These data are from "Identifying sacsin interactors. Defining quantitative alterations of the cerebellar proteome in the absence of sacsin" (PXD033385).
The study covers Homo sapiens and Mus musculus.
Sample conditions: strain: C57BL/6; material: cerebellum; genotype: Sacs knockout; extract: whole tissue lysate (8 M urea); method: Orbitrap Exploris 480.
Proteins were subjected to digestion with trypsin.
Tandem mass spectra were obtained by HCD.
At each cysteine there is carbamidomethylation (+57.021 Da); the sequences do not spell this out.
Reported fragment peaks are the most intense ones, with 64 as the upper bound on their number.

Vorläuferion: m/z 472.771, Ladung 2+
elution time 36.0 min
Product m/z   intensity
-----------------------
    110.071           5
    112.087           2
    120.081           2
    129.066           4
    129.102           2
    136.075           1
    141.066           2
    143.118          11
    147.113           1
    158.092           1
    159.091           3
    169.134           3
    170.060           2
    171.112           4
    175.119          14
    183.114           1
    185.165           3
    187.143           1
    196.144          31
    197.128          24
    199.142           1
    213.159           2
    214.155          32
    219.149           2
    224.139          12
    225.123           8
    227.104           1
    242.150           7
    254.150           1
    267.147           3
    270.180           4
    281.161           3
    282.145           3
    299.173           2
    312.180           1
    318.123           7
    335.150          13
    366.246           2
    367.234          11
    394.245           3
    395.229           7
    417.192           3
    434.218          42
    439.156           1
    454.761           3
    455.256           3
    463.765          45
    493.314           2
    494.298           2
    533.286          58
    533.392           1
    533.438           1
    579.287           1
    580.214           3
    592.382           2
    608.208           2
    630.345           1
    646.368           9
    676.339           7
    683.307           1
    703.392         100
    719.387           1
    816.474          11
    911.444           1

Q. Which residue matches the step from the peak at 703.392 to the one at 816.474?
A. Observed difference: 113.082. Matching residue: leucine or isoleucine (L/I). Residue mass: 113.084.

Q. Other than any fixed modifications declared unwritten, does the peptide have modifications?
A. No modification to report.

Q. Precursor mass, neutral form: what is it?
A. Evaluating 2 × (m/z − 1.00728) gives 943.527 Da.

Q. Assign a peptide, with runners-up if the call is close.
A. QLGLVVCR, probability 99%

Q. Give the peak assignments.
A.
mz,ion
112.087,R-NH3 immonium
143.118,internal-LG-CO
158.092,y1-NH3
171.112,internal-LG
175.119,y1
185.165,internal-LV-CO
213.159,internal-LV
214.155,a2
224.139,b2-H2O
225.123,b2-NH3
242.150,b2
267.147,y4++
270.180,internal-GLV
281.161,b3-H2O
282.145,b3-NH3
299.173,b3
318.123,y2-NH3
335.150,y2
394.245,b4-H2O
395.229,b4-NH3
417.192,y3-NH3
434.218,y3
463.765,prec-H2O++
493.314,b5-H2O
494.298,b5-NH3
533.286,y4
592.382,b6-H2O
646.368,y5
703.392,y6
816.474,y7